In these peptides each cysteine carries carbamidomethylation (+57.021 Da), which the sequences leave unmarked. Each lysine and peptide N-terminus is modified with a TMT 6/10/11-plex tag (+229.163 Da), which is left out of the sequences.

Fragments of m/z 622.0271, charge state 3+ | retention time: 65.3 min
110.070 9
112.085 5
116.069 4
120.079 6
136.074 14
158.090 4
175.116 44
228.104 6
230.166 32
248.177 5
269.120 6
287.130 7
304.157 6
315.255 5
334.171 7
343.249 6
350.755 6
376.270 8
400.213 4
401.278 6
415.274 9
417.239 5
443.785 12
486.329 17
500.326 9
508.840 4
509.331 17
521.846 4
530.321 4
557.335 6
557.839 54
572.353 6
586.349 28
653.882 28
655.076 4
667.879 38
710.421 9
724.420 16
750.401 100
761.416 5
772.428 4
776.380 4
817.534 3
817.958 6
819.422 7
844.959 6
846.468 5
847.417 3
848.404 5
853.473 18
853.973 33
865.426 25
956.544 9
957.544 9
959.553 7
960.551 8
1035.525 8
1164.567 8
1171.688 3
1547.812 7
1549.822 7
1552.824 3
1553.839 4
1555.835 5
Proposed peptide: LKEGLN(deam)GYLIER
Certainty: 99%
Other contenders: none found
Modifications: deamidation on N6
Molecular formula: C79[13C]8H144N18[15N]2O24
From protein: NACHT and WD repeat domain-containing protein 2 (Nwd2, Q6P5U7)
Organism: Mus musculus
Residues whose order the peaks leave open: none
Ion assignments: 175.116 y1 +R, 304.157 y2 +E, 417.239 y3 +I, 530.321 y4 +L, 750.401 y6 +GY, 865.426 y7 +N(deam), 1035.525 y9 +GL, 1164.567 y10 +E, 761.416 y11++ +K, 343.249 b1 +L, 350.755 b2++ +K, 415.274 b3++ +E, 443.785 b4++ +G, 500.326 b5++ +L, 557.839 b6++ +N(deam), 1171.688 b7 +G, 586.349 b7++, 667.879 b8++ +Y, 724.420 b9++ +L, 158.090 y1-NH3, 287.130 y2-NH3, 400.213 y3-NH3, 847.417 y7-H2O, 848.404 y7-NH3, 315.255 a1, 334.171 GYL internal, 112.085 imm R-NH3, 136.074 imm Y, 230.166 cleaved tag

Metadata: organism=Mus musculus. Conditions of this sample: run type: fraction series; material: striatum; mixed conditions: vehicle + L-dopa and sitagliptin + L-dopa; fraction: fraction 03. For digestion, trypsin was used. Fragmentation by HCD; spectra measured on Orbitrap Exploris 240.